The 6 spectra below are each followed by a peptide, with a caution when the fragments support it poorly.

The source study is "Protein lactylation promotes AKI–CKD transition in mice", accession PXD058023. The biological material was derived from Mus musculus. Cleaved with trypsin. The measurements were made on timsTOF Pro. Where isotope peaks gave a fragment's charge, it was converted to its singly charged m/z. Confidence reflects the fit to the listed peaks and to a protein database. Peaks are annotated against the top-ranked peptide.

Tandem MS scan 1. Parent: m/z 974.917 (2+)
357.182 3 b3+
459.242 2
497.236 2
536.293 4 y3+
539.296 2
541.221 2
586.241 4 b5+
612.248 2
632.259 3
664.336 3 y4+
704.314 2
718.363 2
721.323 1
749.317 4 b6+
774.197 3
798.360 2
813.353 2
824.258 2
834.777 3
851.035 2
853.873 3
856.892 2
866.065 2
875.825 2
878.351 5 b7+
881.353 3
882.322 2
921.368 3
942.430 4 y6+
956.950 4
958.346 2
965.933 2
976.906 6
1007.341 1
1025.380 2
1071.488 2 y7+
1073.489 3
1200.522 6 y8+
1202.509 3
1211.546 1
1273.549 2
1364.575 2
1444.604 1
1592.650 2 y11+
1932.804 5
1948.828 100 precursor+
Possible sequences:
1) NEIDNYEEDYQK(+86.04)M(+15.99)R (confidence 90%)
Molecular formula: C81H121N21O33S
Matched intensity: 62%

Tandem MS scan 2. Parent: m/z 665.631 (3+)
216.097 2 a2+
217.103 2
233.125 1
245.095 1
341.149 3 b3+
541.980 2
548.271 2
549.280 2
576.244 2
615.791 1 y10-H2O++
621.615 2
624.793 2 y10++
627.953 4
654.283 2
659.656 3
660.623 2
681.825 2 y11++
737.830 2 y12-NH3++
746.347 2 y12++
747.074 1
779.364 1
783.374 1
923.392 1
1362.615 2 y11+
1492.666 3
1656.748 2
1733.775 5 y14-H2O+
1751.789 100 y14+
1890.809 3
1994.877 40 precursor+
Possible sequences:
1) NEPYENDGEK(+86.04)GQYTHK (confidence 30%)
2) NEPYENDGEKGQYTHK(+86.04) (confidence 10%)
3) anything else (confidence 60%)
Too few site-determining ions to place the modification firmly.

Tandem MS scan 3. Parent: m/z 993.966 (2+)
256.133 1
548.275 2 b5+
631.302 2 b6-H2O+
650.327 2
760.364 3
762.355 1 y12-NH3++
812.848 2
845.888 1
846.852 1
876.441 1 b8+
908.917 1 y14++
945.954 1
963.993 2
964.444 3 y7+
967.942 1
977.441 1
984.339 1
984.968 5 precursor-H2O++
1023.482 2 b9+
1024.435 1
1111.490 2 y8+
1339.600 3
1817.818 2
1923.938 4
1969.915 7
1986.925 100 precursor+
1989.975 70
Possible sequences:
1) VAEFTTNLM(+15.99)EEEEK(+86.04)SK (confidence 30%)
2) VAEFTTNLM(+15.99)EEEEKSK(+86.04) (confidence 5%)
3) anything else (confidence 65%)
Too few site-determining ions to place the modification firmly.

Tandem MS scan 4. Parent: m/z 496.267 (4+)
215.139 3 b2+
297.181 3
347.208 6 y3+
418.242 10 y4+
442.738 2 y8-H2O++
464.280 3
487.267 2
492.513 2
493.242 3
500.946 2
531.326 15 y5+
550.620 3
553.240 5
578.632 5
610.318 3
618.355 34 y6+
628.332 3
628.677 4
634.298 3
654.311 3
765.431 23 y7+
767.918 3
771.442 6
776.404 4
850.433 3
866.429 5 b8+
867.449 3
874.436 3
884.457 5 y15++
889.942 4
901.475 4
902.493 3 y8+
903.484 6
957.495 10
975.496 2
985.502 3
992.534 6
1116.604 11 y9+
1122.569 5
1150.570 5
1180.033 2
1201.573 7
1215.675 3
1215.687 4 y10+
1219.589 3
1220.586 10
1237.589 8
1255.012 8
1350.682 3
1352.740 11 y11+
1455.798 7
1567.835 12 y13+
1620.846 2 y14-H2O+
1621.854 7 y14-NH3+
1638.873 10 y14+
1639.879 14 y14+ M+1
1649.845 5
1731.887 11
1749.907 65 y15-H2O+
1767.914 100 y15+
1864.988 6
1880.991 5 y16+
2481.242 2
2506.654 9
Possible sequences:
1) TLEANTHVK(+86.04)HFSLAATR (confidence 90%)
Molecular formula: C87H140N26O27
Matched intensity: 65%

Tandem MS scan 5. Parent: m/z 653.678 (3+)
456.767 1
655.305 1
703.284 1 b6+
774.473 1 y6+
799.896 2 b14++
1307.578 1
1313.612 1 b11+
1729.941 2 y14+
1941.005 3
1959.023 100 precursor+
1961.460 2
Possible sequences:
1) NDTKEDVFVHQTAIK(+86.04)K (confidence 35%)
2) anything else (confidence 65%)

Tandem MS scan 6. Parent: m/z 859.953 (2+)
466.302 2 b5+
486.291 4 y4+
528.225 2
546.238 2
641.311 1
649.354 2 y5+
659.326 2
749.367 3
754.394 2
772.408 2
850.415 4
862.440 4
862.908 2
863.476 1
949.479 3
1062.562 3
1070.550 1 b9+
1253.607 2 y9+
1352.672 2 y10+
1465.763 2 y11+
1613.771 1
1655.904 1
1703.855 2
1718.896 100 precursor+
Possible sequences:
1) GPVLVNM(+15.99)EK(+86.04)YPIEK (confidence 40%)
2) anything else (confidence 60%)